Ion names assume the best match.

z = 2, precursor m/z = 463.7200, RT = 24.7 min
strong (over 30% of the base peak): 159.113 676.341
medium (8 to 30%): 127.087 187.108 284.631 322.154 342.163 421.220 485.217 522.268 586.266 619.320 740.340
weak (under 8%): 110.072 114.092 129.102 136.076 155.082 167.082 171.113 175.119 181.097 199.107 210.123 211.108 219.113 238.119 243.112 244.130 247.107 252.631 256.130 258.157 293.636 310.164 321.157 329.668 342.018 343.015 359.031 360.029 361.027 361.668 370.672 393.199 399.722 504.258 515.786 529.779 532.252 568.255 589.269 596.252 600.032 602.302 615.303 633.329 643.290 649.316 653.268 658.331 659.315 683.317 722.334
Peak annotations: internal-GP-CO (127.087), imm. Y (136.076), internal-GP (155.082), a2 (159.113), internal-PT-CO (171.113), y1 (175.119), internal-PT-H2O (181.097), b2 (187.108), internal-PT (199.107), internal-GPT-H2O (238.119), b3 (244.130), internal-GPT (256.130), y2-CH4SO (258.157), y4-H2O 2+ (284.631), y4 2+ (293.636), y5-CH4SO 2+ (310.164), y2 (322.154), y5 2+ (342.163), y6-H2O 2+ (361.668), y6 2+ (370.672), y3-CH4SO (421.220), y3 (485.217), y4-CH4SO (522.268), y4-H2O (568.255), y4 (586.266), y5-CH4SO (619.320), y6-CH4SO (676.341), y5 (683.317), y6-H2O (722.334), y6 (740.340)
Candidate: SVGPTYM(+15.99)R (strong)
Mods: oxidation on M7 | Molecular formula: C39H63N11O13S | Theoretical neutral mass: 925.4328 Da | Precursor mass error: -7.9 ppm | Source protein: Interleukin-4 receptor subunit alpha (IL4R, P24394) | Taxon: Homo sapiens | Precursor neutral mass: 925.425 Da

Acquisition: The analysed material came from Homo sapiens. Fragmentation | HCD.